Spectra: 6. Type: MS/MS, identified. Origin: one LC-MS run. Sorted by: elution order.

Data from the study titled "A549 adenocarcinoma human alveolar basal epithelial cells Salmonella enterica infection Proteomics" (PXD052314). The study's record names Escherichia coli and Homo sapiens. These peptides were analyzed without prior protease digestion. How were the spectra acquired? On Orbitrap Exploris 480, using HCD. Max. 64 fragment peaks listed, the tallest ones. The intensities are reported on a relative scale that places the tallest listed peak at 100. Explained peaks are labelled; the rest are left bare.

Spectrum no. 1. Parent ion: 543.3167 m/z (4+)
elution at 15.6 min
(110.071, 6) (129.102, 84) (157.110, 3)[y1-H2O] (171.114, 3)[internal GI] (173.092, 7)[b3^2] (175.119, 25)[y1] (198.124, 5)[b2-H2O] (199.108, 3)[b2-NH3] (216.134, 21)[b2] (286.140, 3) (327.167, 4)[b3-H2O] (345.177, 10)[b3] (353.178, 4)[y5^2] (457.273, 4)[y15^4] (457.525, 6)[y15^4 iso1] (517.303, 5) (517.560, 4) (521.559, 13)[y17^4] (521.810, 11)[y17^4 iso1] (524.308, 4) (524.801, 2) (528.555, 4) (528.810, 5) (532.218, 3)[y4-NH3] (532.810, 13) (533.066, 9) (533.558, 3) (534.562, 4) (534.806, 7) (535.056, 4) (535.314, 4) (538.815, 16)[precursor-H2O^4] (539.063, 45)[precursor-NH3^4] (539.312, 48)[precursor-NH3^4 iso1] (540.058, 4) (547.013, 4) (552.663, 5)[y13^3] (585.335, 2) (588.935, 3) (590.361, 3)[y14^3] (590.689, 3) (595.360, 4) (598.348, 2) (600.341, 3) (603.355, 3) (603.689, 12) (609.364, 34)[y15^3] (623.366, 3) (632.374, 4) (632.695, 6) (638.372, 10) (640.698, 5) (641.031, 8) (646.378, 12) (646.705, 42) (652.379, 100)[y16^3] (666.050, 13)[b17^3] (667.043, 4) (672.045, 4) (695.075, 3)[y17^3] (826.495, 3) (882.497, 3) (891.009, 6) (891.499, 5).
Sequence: SKEGIVALRRAKRRNMER, 90%

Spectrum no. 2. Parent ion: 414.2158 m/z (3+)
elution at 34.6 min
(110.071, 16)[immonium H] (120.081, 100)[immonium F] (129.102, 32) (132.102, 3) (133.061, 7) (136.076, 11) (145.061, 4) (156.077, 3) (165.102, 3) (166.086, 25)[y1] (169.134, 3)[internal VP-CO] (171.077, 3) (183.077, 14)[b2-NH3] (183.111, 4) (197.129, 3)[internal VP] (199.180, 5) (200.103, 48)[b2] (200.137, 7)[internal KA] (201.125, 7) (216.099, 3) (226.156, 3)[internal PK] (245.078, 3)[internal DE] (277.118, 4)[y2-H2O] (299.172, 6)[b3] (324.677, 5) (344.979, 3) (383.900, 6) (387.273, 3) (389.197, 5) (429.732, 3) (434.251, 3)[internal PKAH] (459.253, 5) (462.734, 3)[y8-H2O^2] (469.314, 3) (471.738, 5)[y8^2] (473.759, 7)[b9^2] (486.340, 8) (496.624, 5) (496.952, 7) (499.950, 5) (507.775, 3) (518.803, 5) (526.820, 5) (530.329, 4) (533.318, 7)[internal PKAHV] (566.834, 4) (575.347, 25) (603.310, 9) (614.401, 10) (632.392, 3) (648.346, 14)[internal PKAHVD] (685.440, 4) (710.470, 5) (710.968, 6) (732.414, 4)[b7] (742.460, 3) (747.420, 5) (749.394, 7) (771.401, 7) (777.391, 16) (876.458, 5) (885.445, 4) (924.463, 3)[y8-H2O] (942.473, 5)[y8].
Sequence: AQVPKAHVDEF, 99%

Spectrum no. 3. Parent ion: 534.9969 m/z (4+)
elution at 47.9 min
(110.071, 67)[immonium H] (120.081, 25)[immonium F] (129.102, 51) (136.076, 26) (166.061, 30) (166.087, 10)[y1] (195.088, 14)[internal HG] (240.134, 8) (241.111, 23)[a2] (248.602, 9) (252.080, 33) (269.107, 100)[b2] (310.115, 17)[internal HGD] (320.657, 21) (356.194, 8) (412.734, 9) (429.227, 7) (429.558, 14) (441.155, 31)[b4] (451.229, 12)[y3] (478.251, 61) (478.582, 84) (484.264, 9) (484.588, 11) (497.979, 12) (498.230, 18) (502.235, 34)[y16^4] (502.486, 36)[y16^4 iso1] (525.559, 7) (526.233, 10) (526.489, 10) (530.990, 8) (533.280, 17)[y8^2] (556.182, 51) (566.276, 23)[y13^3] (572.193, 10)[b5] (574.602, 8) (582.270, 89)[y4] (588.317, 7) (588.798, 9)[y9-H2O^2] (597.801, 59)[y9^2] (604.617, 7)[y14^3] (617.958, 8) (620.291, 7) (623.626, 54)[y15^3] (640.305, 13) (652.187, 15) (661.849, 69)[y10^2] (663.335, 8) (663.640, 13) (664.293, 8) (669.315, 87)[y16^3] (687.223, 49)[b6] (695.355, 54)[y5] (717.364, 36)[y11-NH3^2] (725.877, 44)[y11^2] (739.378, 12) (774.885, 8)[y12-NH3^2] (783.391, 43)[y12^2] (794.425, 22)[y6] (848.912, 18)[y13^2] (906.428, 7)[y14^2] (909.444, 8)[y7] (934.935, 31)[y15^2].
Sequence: MHGDMDQKERDVIMREF, 99%

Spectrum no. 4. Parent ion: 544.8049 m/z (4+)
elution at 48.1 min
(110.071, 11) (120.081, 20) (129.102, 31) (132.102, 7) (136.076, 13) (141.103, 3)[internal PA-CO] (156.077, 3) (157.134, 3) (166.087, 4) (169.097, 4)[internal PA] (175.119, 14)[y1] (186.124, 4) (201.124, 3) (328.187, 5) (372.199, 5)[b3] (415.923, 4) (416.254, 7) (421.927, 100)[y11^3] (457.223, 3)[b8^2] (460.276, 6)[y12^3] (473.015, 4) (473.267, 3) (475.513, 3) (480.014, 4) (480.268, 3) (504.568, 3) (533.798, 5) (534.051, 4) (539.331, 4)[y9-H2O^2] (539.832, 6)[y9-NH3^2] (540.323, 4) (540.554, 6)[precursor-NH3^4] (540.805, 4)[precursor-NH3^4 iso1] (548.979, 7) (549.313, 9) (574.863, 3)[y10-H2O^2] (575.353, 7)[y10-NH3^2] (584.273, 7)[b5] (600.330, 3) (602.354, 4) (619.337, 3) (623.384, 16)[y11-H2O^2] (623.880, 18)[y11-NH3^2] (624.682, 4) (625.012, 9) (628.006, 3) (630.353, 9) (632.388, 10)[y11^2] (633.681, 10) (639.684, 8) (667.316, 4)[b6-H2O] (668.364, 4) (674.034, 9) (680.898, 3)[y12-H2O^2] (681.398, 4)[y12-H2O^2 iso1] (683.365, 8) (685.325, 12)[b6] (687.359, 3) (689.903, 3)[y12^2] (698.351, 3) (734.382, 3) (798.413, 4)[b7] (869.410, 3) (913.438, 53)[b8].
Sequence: TNRPDTLDPALLRPGRLDR, 90%

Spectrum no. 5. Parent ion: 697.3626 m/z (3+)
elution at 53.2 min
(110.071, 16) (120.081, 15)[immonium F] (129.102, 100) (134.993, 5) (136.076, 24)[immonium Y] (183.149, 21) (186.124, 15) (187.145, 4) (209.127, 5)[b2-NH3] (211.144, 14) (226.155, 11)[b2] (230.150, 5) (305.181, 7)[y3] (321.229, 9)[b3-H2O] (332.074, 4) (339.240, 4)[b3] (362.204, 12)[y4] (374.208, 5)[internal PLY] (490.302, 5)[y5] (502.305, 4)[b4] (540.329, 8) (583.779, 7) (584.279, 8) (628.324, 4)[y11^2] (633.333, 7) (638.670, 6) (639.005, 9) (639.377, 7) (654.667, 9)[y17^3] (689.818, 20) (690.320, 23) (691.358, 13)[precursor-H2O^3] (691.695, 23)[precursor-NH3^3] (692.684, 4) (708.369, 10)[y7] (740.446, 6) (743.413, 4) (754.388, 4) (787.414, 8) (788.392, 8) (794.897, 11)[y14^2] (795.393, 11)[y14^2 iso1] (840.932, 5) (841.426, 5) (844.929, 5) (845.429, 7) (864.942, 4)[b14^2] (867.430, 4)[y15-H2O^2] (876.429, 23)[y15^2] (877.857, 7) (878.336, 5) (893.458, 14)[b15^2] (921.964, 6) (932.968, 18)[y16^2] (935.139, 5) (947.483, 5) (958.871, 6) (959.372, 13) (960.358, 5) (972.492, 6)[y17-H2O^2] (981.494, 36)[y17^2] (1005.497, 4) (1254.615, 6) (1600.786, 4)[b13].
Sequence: KPLYFADRLYDSMKGKGT, 98%

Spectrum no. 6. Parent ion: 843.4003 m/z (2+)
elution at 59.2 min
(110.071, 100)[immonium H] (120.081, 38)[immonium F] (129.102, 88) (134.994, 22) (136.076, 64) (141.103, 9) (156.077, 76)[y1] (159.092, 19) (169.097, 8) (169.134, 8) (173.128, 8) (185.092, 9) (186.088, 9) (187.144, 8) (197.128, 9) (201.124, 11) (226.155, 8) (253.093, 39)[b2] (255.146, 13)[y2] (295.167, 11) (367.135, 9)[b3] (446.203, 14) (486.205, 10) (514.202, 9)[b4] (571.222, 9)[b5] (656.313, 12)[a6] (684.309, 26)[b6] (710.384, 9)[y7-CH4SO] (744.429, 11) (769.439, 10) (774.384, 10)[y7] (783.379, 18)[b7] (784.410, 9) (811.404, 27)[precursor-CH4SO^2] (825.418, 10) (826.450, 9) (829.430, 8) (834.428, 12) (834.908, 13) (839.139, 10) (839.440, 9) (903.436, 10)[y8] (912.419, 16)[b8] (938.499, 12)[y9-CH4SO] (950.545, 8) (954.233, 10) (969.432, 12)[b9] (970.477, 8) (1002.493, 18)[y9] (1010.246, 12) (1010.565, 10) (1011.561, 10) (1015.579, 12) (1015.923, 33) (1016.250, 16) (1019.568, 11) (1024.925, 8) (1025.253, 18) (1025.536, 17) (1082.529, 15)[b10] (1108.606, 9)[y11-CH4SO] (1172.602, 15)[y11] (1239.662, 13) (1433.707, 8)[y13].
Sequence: HDNFGIVEGLM(ox)TTVH, 99%